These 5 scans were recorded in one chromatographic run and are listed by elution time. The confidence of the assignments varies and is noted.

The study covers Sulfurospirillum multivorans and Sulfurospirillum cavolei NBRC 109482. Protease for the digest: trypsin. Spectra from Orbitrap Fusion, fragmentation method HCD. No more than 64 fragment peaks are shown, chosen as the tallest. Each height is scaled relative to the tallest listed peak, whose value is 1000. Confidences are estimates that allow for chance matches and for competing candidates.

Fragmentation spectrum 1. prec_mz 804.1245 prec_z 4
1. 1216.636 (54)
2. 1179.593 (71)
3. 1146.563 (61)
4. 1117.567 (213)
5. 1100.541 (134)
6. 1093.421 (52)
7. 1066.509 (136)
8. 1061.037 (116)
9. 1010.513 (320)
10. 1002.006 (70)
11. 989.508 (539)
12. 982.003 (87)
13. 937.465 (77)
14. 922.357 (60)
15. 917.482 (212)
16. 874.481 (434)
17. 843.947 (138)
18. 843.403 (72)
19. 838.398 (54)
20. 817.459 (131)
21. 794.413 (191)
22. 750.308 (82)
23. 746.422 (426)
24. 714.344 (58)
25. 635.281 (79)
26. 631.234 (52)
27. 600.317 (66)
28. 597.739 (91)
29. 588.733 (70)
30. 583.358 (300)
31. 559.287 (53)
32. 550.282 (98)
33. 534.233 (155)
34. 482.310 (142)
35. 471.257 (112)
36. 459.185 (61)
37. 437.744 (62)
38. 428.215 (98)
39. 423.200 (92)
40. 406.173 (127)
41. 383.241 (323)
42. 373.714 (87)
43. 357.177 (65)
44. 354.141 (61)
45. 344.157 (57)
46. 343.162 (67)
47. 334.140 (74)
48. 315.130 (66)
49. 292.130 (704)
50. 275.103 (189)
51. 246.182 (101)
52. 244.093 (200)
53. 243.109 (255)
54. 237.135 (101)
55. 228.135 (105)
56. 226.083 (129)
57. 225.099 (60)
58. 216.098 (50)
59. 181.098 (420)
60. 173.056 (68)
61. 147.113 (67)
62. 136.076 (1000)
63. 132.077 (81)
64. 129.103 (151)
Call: YQNQTDGDGNTGEFVKDQVQDGAYTVHVK (confidence 99%)
Bonds covered: 23 of 28 | Protein: Porin (SMUL_3013, A0AA86DZD5) | Position in protein: 174-202 | Measured neutral mass: 3212.469 Da
Annotated peaks:
1. 1216.636 (54) y11
2. 1179.593 (71) unknown
3. 1146.563 (61) y21 2+
4. 1117.567 (213) y10
5. 1100.541 (134) y10-NH3
6. 1093.421 (52) b10
7. 1066.509 (136) unknown
8. 1061.037 (116) y19 2+
9. 1010.513 (320) y18 2+
10. 1002.006 (70) y18-NH3 2+
11. 989.508 (539) y9
12. 982.003 (87) y17 2+
13. 937.465 (77) unknown
14. 922.357 (60) b8
15. 917.482 (212) y16 2+
16. 874.481 (434) y8
17. 843.947 (138) y15 2+
18. 843.403 (72) unknown
19. 838.398 (54) unknown
20. 817.459 (131) y7
21. 794.413 (191) y14 2+
22. 750.308 (82) b6
23. 746.422 (426) y6
24. 714.344 (58) unknown
25. 635.281 (79) b5
26. 631.234 (52) unknown
27. 600.317 (66) unknown
28. 597.739 (91) unknown
29. 588.733 (70) unknown
30. 583.358 (300) y5
31. 559.287 (53) y10 2+
32. 550.282 (98) y10-H2O 2+
33. 534.233 (155) b4
34. 482.310 (142) y4
35. 471.257 (112) internal VKDQ
36. 459.185 (61) internal NQTD
37. 437.744 (62) y8 2+
38. 428.215 (98) unknown
39. 423.200 (92) unknown
40. 406.173 (127) b3
41. 383.241 (323) y3
42. 373.714 (87) y6 2+
43. 357.177 (65) unknown
44. 354.141 (61) unknown
45. 344.157 (57) internal NQT
46. 343.162 (67) internal DQV
47. 334.140 (74) internal GEF
48. 315.130 (66) unknown
49. 292.130 (704) b2
50. 275.103 (189) b2-NH3
51. 246.182 (101) y2
52. 244.093 (200) internal DQ
53. 243.109 (255) internal QN
54. 237.135 (101) internal VH
55. 228.135 (105) unknown
56. 226.083 (129) unknown
57. 225.099 (60) unknown
58. 216.098 (50) internal NT
59. 181.098 (420) unknown
60. 173.056 (68) internal DG
61. 147.113 (67) y1
62. 136.076 (1000) imm. Y
63. 132.077 (81) unknown
64. 129.103 (151) y1-H2O
Apparently also in the isolation window: INEAIEVNYEVEGK, 2+, precursor 803.90. Ions: b2 228.135, b3 357.177, b4 428.215, y7 838.398, y8 937.465, y9 1066.509, y10 1179.593

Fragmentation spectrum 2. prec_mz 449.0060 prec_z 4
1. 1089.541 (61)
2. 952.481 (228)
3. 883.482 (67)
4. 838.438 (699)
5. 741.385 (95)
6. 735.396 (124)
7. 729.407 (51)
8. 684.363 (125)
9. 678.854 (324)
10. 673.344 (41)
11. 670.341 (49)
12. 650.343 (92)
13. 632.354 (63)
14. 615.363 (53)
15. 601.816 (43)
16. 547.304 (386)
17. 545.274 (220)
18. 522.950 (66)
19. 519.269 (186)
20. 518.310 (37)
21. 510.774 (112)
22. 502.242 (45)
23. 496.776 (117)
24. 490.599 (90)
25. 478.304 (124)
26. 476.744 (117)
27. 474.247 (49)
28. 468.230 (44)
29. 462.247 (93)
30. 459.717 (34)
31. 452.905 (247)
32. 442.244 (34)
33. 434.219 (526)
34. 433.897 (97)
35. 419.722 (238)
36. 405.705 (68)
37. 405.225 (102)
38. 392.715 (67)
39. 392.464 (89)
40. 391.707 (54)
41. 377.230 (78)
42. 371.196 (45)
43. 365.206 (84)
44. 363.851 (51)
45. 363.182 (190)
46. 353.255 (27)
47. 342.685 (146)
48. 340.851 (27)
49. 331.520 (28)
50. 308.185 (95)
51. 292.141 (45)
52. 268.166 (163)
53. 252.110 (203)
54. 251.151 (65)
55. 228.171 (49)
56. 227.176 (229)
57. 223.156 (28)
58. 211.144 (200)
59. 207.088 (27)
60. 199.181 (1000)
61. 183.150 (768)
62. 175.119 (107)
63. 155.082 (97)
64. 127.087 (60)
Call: LIPLGPLHNPGHLAGMR (confidence 99%)
Bonds covered: 14 of 16 | Protein: Acetate kinase (ackA, A0AA86ALM5) | Position in protein: 118-134 | Measured neutral mass: 1791.995 Da
Annotated peaks:
1. 1089.541 (61) y10
2. 952.481 (228) y9
3. 883.482 (67) unknown
4. 838.438 (699) y8
5. 741.385 (95) y7
6. 735.396 (124) y14 2+
7. 729.407 (51) unknown
8. 684.363 (125) y6
9. 678.854 (324) y13 2+
10. 673.344 (41) unknown
11. 670.341 (49) y13-NH3 2+
12. 650.343 (92) y12 2+
13. 632.354 (63) unknown
14. 615.363 (53) internal PLGPLH
15. 601.816 (43) y11 2+
16. 547.304 (386) y5
17. 545.274 (220) y10 2+
18. 522.950 (66) y15 3+
19. 519.269 (186) unknown
20. 518.310 (37) b10-NH3 2+
21. 510.774 (112) unknown
22. 502.242 (45) unknown
23. 496.776 (117) unknown
24. 490.599 (90) y14 3+
25. 478.304 (124) internal PLGPL
26. 476.744 (117) y9 2+
27. 474.247 (49) unknown
28. 468.230 (44) y9-NH3 2+
29. 462.247 (93) internal PLHN
30. 459.717 (34) unknown
31. 452.905 (247) y13 3+
32. 442.244 (34) unknown
33. 434.219 (526) y4
34. 433.897 (97) y12 3+
35. 419.722 (238) y8 2+
36. 405.705 (68) unknown
37. 405.225 (102) internal GPLH
38. 392.715 (67) y15 4+ isotope
39. 392.464 (89) y15 4+
40. 391.707 (54) unknown
41. 377.230 (78) unknown
42. 371.196 (45) y7 2+
43. 365.206 (84) unknown
44. 363.851 (51) y10 3+
45. 363.182 (190) y3
46. 353.255 (27) unknown
47. 342.685 (146) y6 2+
48. 340.851 (27) unknown
49. 331.520 (28) unknown
50. 308.185 (95) unknown
51. 292.141 (45) internal PGH
52. 268.166 (163) internal PLG
53. 252.110 (203) internal HN
54. 251.151 (65) internal LH
55. 228.171 (49) unknown
56. 227.176 (229) b2
57. 223.156 (28) internal LH-CO
58. 211.144 (200) internal IP
59. 207.088 (27) unknown
60. 199.181 (1000) a2
61. 183.150 (768) internal IP-CO
62. 175.119 (107) y1
63. 155.082 (97) internal GP
64. 127.087 (60) internal GP-CO

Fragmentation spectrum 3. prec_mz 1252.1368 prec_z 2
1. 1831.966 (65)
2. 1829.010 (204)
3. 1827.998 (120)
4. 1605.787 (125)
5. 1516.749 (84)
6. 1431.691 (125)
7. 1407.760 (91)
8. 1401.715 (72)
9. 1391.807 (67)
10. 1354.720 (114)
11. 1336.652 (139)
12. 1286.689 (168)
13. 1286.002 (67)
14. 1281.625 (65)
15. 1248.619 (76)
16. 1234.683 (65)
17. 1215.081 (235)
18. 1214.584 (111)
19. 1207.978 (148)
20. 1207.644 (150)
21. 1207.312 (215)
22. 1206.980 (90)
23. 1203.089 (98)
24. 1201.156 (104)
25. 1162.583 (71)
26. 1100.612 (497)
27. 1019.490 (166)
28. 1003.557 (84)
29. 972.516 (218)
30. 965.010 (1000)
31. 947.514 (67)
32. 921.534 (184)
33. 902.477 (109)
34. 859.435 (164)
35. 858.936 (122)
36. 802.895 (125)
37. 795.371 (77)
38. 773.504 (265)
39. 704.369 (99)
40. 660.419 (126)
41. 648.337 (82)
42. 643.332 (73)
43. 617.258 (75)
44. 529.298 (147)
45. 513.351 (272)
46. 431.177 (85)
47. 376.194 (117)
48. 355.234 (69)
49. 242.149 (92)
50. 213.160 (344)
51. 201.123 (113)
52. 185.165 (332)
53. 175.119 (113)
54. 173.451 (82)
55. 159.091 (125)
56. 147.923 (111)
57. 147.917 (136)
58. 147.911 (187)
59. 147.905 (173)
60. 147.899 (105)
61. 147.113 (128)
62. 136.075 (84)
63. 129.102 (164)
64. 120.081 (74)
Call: VADTQNALELLSSTDQLTNLSNR (confidence 60%)
Measured neutral mass: 2502.259 Da
Annotated peaks:
1. 1831.966 (65) unknown
2. 1829.010 (204) unknown
3. 1827.998 (120) unknown
4. 1605.787 (125) unknown
5. 1516.749 (84) unknown
6. 1431.691 (125) unknown
7. 1407.760 (91) unknown
8. 1401.715 (72) unknown
9. 1391.807 (67) unknown
10. 1354.720 (114) unknown
11. 1336.652 (139) unknown
12. 1286.689 (168) unknown
13. 1286.002 (67) unknown
14. 1281.625 (65) unknown
15. 1248.619 (76) y11
16. 1234.683 (65) unknown
17. 1215.081 (235) unknown
18. 1214.584 (111) unknown
19. 1207.978 (148) unknown
20. 1207.644 (150) unknown
21. 1207.312 (215) unknown
22. 1206.980 (90) unknown
23. 1203.089 (98) unknown
24. 1201.156 (104) unknown
25. 1162.583 (71) unknown
26. 1100.612 (497) unknown
27. 1019.490 (166) unknown
28. 1003.557 (84) unknown
29. 972.516 (218) unknown
30. 965.010 (1000) unknown
31. 947.514 (67) unknown
32. 921.534 (184) unknown
33. 902.477 (109) y16 2+
34. 859.435 (164) unknown
35. 858.936 (122) unknown
36. 802.895 (125) unknown
37. 795.371 (77) unknown
38. 773.504 (265) unknown
39. 704.369 (99) y6
40. 660.419 (126) unknown
41. 648.337 (82) unknown
42. 643.332 (73) unknown
43. 617.258 (75) unknown
44. 529.298 (147) unknown
45. 513.351 (272) unknown
46. 431.177 (85) unknown
47. 376.194 (117) y3
48. 355.234 (69) unknown
49. 242.149 (92) unknown
50. 213.160 (344) unknown
51. 201.123 (113) unknown
52. 185.165 (332) unknown
53. 175.119 (113) y1
54. 173.451 (82) unknown
55. 159.091 (125) unknown
56. 147.923 (111) unknown
57. 147.917 (136) unknown
58. 147.911 (187) unknown
59. 147.905 (173) unknown
60. 147.899 (105) unknown
61. 147.113 (128) unknown
62. 136.075 (84) unknown
63. 129.102 (164) unknown
64. 120.081 (74) unknown

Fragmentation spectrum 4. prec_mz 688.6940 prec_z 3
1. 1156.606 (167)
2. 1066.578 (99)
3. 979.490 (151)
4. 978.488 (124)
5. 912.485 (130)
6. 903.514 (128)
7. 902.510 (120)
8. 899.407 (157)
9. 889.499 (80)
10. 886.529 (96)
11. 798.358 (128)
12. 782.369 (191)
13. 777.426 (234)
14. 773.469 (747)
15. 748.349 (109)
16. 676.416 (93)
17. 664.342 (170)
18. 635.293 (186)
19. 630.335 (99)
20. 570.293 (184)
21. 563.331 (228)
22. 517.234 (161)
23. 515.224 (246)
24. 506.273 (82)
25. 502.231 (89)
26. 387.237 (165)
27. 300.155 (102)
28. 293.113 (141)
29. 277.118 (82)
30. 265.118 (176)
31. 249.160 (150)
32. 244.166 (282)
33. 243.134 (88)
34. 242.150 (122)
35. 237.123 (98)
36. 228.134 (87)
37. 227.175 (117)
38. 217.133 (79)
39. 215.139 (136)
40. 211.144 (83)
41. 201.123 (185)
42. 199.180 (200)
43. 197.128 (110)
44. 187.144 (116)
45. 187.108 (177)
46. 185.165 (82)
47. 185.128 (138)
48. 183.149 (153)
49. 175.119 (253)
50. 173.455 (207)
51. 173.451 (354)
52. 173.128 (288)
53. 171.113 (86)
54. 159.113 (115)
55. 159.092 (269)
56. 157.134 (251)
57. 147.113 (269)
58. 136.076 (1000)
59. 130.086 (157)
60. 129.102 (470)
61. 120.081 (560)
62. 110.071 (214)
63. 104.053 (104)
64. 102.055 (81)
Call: HVIQDALMPFTLQPYYK (confidence 90%)
Bonds covered: 7 of 16 | Protein: Fumarate reductase flavoprotein subunit (frdA, A0AA86AJI6) | Position in protein: 635-651 | Measured neutral mass: 2063.060 Da
Annotated peaks:
1. 1156.606 (167) y9
2. 1066.578 (99) unknown
3. 979.490 (151) unknown
4. 978.488 (124) unknown
5. 912.485 (130) y7
6. 903.514 (128) unknown
7. 902.510 (120) unknown
8. 899.407 (157) unknown
9. 889.499 (80) unknown
10. 886.529 (96) unknown
11. 798.358 (128) unknown
12. 782.369 (191) unknown
13. 777.426 (234) b7
14. 773.469 (747) unknown
15. 748.349 (109) unknown
16. 676.416 (93) unknown
17. 664.342 (170) b6
18. 635.293 (186) unknown
19. 630.335 (99) unknown
20. 570.293 (184) y4
21. 563.331 (228) unknown
22. 517.234 (161) unknown
23. 515.224 (246) unknown
24. 506.273 (82) unknown
25. 502.231 (89) unknown
26. 387.237 (165) unknown
27. 300.155 (102) internal DAL
28. 293.113 (141) unknown
29. 277.118 (82) unknown
30. 265.118 (176) unknown
31. 249.160 (150) unknown
32. 244.166 (282) unknown
33. 243.134 (88) unknown
34. 242.150 (122) unknown
35. 237.123 (98) y3 2+
36. 228.134 (87) unknown
37. 227.175 (117) unknown
38. 217.133 (79) unknown
39. 215.139 (136) unknown
40. 211.144 (83) unknown
41. 201.123 (185) unknown
42. 199.180 (200) unknown
43. 197.128 (110) unknown
44. 187.144 (116) unknown
45. 187.108 (177) unknown
46. 185.165 (82) unknown
47. 185.128 (138) unknown
48. 183.149 (153) unknown
49. 175.119 (253) unknown
50. 173.455 (207) unknown
51. 173.451 (354) unknown
52. 173.128 (288) unknown
53. 171.113 (86) unknown
54. 159.113 (115) unknown
55. 159.092 (269) unknown
56. 157.134 (251) unknown
57. 147.113 (269) y1
58. 136.076 (1000) imm. Y
59. 130.086 (157) y1-NH3
60. 129.102 (470) y1-H2O
61. 120.081 (560) imm. F
62. 110.071 (214) imm. H
63. 104.053 (104) imm. M
64. 102.055 (81) unknown

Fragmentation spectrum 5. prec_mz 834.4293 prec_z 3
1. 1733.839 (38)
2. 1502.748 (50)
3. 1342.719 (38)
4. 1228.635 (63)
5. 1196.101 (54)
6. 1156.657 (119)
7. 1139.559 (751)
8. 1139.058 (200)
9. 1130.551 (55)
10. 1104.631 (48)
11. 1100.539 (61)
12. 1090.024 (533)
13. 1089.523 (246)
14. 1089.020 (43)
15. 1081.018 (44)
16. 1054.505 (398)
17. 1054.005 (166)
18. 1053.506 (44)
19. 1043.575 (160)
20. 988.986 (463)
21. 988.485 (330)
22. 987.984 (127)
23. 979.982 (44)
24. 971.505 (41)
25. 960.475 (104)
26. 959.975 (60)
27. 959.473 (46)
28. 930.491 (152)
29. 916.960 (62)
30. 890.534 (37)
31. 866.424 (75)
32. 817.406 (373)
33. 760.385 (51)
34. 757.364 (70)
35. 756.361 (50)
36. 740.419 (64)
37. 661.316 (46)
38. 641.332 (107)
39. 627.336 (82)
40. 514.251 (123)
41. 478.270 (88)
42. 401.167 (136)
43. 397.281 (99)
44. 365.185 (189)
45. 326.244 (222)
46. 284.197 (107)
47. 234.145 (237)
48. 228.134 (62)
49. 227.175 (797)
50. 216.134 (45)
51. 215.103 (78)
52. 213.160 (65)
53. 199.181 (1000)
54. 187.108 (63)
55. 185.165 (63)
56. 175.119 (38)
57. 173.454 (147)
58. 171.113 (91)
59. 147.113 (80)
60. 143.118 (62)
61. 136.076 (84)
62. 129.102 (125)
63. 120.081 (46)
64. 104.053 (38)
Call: IIVAMGSVTEC[+57.0215]LKETIDYLMSK (confidence 90%)
Bonds covered: 9 of 21 | Protein: Pyruvate-ferredoxin/flavodoxin oxidoreductase (por, A0AA86AQI5) | Position in protein: 272-293 | Measured neutral mass: 2500.266 Da
Annotated peaks:
1. 1733.839 (38) unknown
2. 1502.748 (50) unknown
3. 1342.719 (38) unknown
4. 1228.635 (63) unknown
5. 1196.101 (54) unknown
6. 1156.657 (119) unknown
7. 1139.559 (751) unknown
8. 1139.058 (200) unknown
9. 1130.551 (55) unknown
10. 1104.631 (48) unknown
11. 1100.539 (61) unknown
12. 1090.024 (533) unknown
13. 1089.523 (246) unknown
14. 1089.020 (43) unknown
15. 1081.018 (44) unknown
16. 1054.505 (398) unknown
17. 1054.005 (166) unknown
18. 1053.506 (44) unknown
19. 1043.575 (160) unknown
20. 988.986 (463) unknown
21. 988.485 (330) unknown
22. 987.984 (127) unknown
23. 979.982 (44) unknown
24. 971.505 (41) unknown
25. 960.475 (104) unknown
26. 959.975 (60) unknown
27. 959.473 (46) unknown
28. 930.491 (152) unknown
29. 916.960 (62) unknown
30. 890.534 (37) unknown
31. 866.424 (75) unknown
32. 817.406 (373) unknown
33. 760.385 (51) unknown
34. 757.364 (70) unknown
35. 756.361 (50) y6
36. 740.419 (64) unknown
37. 661.316 (46) unknown
38. 641.332 (107) y5
39. 627.336 (82) unknown
40. 514.251 (123) unknown
41. 478.270 (88) y4
42. 401.167 (136) unknown
43. 397.281 (99) b4
44. 365.185 (189) y3
45. 326.244 (222) b3
46. 284.197 (107) internal IVA
47. 234.145 (237) y2
48. 228.134 (62) unknown
49. 227.175 (797) b2
50. 216.134 (45) y2-H2O
51. 215.103 (78) unknown
52. 213.160 (65) unknown
53. 199.181 (1000) a2
54. 187.108 (63) unknown
55. 185.165 (63) unknown
56. 175.119 (38) unknown
57. 173.454 (147) unknown
58. 171.113 (91) unknown
59. 147.113 (80) y1
60. 143.118 (62) unknown
61. 136.076 (84) imm. Y
62. 129.102 (125) y1-H2O
63. 120.081 (46) unknown
64. 104.053 (38) imm. M